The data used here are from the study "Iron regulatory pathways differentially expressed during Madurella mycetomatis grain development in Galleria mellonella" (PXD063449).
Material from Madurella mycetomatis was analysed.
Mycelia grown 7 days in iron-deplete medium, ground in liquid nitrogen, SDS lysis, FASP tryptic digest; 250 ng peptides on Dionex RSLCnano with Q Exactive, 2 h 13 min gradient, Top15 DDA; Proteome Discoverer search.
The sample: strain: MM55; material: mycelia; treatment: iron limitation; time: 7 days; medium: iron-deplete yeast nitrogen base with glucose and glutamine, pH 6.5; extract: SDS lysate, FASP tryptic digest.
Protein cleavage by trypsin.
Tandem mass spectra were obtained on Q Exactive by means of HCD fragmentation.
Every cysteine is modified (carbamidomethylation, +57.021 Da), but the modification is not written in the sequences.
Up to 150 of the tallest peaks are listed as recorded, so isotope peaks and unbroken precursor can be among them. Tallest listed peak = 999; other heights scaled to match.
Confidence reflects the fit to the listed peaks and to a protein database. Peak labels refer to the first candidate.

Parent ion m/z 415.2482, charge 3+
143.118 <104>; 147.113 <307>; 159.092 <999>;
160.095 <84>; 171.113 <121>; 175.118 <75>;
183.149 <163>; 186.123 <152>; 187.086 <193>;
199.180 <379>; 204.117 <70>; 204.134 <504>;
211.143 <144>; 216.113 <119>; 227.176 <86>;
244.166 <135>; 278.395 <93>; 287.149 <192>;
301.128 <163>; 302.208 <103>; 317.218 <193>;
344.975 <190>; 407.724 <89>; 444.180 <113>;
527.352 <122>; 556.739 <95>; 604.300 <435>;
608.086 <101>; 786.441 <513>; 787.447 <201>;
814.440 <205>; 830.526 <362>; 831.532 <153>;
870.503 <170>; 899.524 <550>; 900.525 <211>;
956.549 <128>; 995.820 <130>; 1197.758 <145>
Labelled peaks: 147.113 [y1 +K], 204.134 [y2 +G], 317.218 [y3 +L], 527.352 [y5 +PL], 830.526 [y7 +FR], 171.113 [b2 +LG], 814.440 [b7], 407.724 [b7 2+], 186.123 [y2-H2O], 143.118 [a2], 786.441 [a7], 301.128 [GGW internal], 159.092 [imm. W], 160.095 [imm. W iso1], 787.447 [a7 iso1], 831.532 [y7 iso1]
First choice: LGGWFRPLLGK
Estimated confidence: very high, 99%
Close rivals: -
Mods: none
Calculated monoisotopic mass: 1242.7237 Da
Mass error: -0.8 ppm
Matched intensity: 52%
Backbone bonds with an ion: 7 of 10
From protein: Elongation factor 1-gamma 1 (MMYC01_204766, A0A175W7C5)
Residues: 108-118
Taxon: Madurella mycetomatis
Observed mass: 1242.723 Da